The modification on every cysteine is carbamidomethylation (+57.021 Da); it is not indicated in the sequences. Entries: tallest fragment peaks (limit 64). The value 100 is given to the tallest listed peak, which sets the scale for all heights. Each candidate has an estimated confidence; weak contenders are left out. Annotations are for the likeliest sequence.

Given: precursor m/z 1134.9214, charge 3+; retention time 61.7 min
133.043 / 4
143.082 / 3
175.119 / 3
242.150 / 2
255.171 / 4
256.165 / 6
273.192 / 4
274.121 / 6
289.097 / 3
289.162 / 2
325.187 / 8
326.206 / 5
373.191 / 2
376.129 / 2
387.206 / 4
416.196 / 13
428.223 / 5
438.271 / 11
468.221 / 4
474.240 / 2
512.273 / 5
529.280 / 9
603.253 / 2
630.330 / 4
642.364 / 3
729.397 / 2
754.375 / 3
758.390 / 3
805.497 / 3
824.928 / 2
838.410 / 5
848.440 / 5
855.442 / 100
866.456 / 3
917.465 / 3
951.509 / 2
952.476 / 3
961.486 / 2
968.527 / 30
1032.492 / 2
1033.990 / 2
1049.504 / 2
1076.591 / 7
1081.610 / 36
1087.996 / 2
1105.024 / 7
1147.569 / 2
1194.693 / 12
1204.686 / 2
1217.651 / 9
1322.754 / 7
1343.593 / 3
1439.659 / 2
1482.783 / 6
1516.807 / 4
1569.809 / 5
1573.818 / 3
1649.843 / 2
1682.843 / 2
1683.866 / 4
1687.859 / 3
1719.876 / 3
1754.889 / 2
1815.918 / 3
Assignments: 175.119 -> y1, 289.162 -> y2, 630.330 -> y5, 758.390 -> y6, 855.442 -> y7, 428.223 -> y7 2+, 968.527 -> y8, 1081.610 -> y9, 1194.693 -> y10, 1322.754 -> y11, 1482.783 -> y12, 1569.809 -> y13, 1683.866 -> y14, 1754.889 -> y15, 143.082 -> b1, 256.165 -> b2, 416.196 -> b3, 529.280 -> b4, 642.364 -> b5, 729.397 -> b6, 866.456 -> b7, 1076.591 -> b9, 1204.686 -> b10, 824.928 -> b14 2+, 1719.876 -> b15, 917.465 -> b16 2+, 1105.024 -> b19 2+, 838.410 -> y7-NH3, 951.509 -> y8-NH3, 848.440 -> b7-H2O, 1815.918 -> b16-H2O, 952.476 -> b17-NH3 2+, 1032.492 -> b18-NH3 2+, 242.150 -> internal-QI, 274.121 -> internal-IC, 289.097 -> internal-CQ, 376.129 -> internal-SCQ, 387.206 -> internal-ICI, 468.221 -> internal-PQNQ, 474.240 -> internal-CILS, 133.043 -> immonium C(cam)
Candidates, best first: {"(+43.01)-VICILSHPIKNTNDANSCQIIIPQNQVNR": "99%"}
Mods: carbamylation on the N-terminus; Molecular formula: C143H240N46O46S2; Monoisotopic mass: 3401.7296 Da; Share of listed intensity explained: 79%; Bond coverage: 22 of 28; Source protein: Rab GDP dissociation inhibitor beta (GDI2, P50395); Residues: 300-328; Species: Homo sapiens; Order not shown by the fragments: P8-I9, N11-D14, N25-V27

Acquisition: The sample originates from Homo sapiens. Experimental condition: clinical group: histologically normal; time: adult; material: natural killer cells; extract: basic reversed-phase peptide fractionation; method: basic reversed-phase fractionation, LTQ Orbitrap Elite; fraction: 12. Proteolytic enzyme: trypsin. MS2 fragmentation method: HCD.